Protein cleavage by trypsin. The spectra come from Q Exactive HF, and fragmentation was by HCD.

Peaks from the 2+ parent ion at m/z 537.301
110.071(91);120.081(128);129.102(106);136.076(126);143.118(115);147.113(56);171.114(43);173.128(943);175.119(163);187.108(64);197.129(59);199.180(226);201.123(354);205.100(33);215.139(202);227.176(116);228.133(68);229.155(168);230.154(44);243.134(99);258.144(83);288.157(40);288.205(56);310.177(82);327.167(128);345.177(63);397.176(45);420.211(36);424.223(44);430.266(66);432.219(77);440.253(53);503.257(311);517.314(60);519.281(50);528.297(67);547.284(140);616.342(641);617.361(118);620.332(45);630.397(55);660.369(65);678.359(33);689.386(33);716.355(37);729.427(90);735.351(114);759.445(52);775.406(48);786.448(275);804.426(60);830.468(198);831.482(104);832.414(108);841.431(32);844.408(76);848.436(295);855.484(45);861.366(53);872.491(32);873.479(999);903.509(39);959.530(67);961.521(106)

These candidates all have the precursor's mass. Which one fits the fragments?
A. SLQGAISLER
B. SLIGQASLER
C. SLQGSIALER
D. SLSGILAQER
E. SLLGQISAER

D, which is SLSGILAQER.

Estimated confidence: 99%
Annotated peaks: {"175.12": "y1 +R", "432.22": "y3 +QE", "503.26": "y4 +A", "616.34": "y5 +L", "729.43": "y6 +I", "786.45": "y7 +G", "873.48": "y8 +S", "201.12": "b2 +SL", "288.16": "b3 +S", "345.18": "b4 +G", "327.17": "b4-H2O", "440.25": "b5-H2O", "173.13": "a2", "528.30": "p-H2O^2", "143.12": "int. GI-CO", "171.11": "int. GI", "199.18": "int. IL-CO", "227.18": "int. IL", "258.14": "int. LSG"}